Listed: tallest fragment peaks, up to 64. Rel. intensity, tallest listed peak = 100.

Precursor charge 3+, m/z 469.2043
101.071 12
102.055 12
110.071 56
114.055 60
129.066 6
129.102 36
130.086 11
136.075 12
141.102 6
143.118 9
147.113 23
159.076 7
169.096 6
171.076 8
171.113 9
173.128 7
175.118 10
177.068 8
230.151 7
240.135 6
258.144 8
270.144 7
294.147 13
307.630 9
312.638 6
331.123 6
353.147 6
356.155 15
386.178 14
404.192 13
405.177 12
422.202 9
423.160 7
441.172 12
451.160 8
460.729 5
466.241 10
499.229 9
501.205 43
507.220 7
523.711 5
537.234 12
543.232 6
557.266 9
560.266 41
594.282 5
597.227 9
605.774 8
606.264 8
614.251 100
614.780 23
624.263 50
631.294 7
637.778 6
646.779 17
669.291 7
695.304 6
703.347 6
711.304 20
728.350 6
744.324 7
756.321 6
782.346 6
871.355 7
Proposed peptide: (+42.01)-ADNRDPASDQM(+15.99)K
Reliability: confident
Competing matches: nothing close
Precursor mass error: -2.1 ppm
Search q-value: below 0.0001
Protein match: Catalase (CAT, P00432)
Taxon: Bos taurus
Observed mass: 1404.591 Da
Stretches of unproven order: D2-R4
Marked peaks: Imm-Q (101.071), b1 (114.055), y1-18 (129.102), y1-17 (130.086), PA-28 internal (141.102), y1 (147.113), AS internal (159.076), PA internal (169.096), y2-64 (230.151), y2 (294.147), b5^2 (307.630), y5^2 (312.638), SDQ internal (331.123), b6^2 (356.155), DNR internal (386.178), y3-17 (405.177), y3 (422.202), b4 (499.229), DNRD internal (501.205), y4 (537.234), y5-64 (560.266), b5-17 (597.227), y5-18 (606.264), b5 (614.251), y11-64^2 (614.780), y5 (624.263), y11-18^2 (637.778), y11^2 (646.779), y6 (695.304), b6 (711.304), b7 (782.346)

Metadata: The sample was obtained from Bos taurus. The sample: strain: German Holstein; material: kidney cortex and medulla; medium: total mixed ration, 15% crude protein. Proteins were digested with trypsin. Data acquired on Q Exactive HF.